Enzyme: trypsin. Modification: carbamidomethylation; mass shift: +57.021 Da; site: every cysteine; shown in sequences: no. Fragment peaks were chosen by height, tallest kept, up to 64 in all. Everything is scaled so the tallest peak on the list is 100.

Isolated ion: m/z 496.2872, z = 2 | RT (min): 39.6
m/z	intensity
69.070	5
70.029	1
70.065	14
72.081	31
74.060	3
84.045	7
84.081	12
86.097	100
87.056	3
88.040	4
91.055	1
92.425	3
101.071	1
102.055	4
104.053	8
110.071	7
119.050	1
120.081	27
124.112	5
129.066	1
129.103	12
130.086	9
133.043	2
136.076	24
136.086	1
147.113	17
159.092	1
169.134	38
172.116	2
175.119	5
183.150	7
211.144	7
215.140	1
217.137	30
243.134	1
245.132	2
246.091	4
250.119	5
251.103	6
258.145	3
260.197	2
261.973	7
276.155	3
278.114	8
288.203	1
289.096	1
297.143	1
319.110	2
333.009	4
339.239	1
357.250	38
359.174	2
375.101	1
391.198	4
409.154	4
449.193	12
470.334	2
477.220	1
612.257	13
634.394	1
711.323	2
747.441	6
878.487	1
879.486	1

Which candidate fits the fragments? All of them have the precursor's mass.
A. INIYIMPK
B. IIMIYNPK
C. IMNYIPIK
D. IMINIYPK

IMNYIPIK, listed as C.

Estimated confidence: 0.99
Identified fragments: Imm-P 70.065; Imm-K-NH3 84.081; Imm-L/I 86.097; Imm-N 87.056; Imm-M 104.053; y1-H2O+ 129.103; y1-NH3+ 130.086; Imm-Y 136.076; y1+ 147.113; int. IP-CO 183.150; int. IP 211.144; a2+ 217.137; b2+ 245.132; int. MN 246.091; int. NY-CO 250.119; y2+ 260.197; int. NY 278.114; y3-H2O+ 339.239; y3+ 357.250; b3+ 359.174; int. NYI 391.198; int. MNY 409.154; y4+ 470.334; y6+ 747.441; y7+ 878.487; y7+ isotope 879.486